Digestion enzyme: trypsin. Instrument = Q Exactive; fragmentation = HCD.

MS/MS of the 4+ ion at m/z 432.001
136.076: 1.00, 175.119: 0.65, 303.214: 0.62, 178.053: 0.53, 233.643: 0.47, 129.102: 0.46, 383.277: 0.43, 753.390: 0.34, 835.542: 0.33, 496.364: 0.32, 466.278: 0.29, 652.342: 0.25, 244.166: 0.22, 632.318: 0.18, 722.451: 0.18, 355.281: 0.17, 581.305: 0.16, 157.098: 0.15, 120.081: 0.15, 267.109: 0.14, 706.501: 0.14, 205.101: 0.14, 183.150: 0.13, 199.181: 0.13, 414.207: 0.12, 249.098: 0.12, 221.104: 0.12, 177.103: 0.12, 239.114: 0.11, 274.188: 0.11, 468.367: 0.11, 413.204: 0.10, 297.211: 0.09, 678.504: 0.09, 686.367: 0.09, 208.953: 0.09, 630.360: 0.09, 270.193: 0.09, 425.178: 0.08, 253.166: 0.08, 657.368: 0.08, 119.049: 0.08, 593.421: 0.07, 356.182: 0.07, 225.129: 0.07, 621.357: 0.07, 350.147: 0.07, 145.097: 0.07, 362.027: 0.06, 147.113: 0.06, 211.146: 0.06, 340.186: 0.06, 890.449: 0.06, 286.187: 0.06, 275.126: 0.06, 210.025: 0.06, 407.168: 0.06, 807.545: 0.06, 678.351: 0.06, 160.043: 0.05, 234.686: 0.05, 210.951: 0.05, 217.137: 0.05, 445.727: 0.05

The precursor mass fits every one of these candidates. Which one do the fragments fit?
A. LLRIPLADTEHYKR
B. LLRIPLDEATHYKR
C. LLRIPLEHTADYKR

Option C. Compare the matched b and y ions: 10 for A, 10 for B and 15 for C.

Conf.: 98%
Fragment matches: Y immonium = 136.076; y1 = 175.119; internal IP-CO = 183.150; a2 = 199.181; internal IP = 211.146; internal HT-H2O = 221.104; y3-NH3++ = 225.129; y3++ = 233.643; internal HT = 239.114; internal EH-H2O = 249.098; internal EH = 267.109; internal LR = 270.193; y2-NH3 = 286.187; b5++ = 297.211; y2 = 303.214; internal PLE = 340.186; a3 = 355.281; b3 = 383.277; internal HTAD = 425.178; y7++ = 445.727; y3 = 466.278; a4 = 468.367; b4 = 496.364; y4 = 581.305; b11-H2O++ = 621.357; b11++ = 630.360; y5 = 652.342; a6 = 678.504; b6 = 706.501; y6 = 753.390; a7 = 807.545; b7 = 835.542; y7 = 890.449